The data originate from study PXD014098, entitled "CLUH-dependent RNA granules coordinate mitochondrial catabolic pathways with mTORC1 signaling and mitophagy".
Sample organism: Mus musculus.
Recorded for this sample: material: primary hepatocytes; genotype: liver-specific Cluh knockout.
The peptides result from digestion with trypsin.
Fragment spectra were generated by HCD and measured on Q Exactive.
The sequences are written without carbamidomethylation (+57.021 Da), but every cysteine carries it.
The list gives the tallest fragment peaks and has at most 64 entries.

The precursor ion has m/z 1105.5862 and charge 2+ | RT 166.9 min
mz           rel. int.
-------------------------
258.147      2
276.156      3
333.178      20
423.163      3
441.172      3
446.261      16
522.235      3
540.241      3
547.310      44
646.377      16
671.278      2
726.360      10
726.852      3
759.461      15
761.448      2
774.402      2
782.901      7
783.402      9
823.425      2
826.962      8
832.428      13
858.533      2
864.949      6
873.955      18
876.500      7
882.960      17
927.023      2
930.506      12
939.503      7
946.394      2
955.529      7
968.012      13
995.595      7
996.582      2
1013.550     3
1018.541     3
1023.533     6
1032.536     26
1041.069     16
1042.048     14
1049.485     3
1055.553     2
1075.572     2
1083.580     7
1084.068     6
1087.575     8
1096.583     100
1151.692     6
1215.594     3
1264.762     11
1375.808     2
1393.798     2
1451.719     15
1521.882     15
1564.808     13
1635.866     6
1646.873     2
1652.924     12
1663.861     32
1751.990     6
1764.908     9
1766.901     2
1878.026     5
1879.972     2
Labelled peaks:
276.16 y2 +EK
333.18 y3 +G
446.26 y4 +L
547.31 y5 +T
646.38 y6 +V
759.46 y7 +L
858.53 y8 +V
995.60 y9 +H
1151.69 y10 +R
1264.76 y11 +I
1521.88 y14 +GAE
761.45 y14 2+
1652.92 y15 +M
826.96 y15 2+
1751.99 y16 +V
876.50 y16 2+
927.02 y17 2+ +T
955.53 y18 2+ +G
1041.07 y20 2+ +GN
946.39 b10
1215.59 b12 +IR
1451.72 b14 +HV
726.36 b14 2+
1564.81 b15 +L
782.90 b15 2+
1663.86 b16 +V
832.43 b16 2+
1764.91 b17 +T
882.96 b17 2+
1878.03 b18 +L
939.50 b18 2+
968.01 b19 2+ +G
1032.54 b20 2+ +E
258.15 y2-H2O
1375.81 y12-H2O
441.17 b5-H2O
540.24 b6-H2O
671.28 b7-H2O
823.43 b16-H2O 2+
873.96 b17-H2O 2+
930.51 b18-H2O 2+
1023.53 b20-H2O 2+
1635.87 a16
1096.58 prec-H2O 2+
783.40 b15 2+ 13C
Likeliest peptide: EGNGTVMGAEIRHVLVTLGEK
How sure: 0.99
Other contenders: nothing close
Precursor mass error: +2.4 ppm
Intensity explained: 88%
Backbone bonds with an ion: 17 of 20
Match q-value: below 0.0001
From protein: Myosin light polypeptide 6 (Myl6, Q60605)
Observed mass: 2209.158 Da
Stretches of unproven order: G2-N3, G8-E10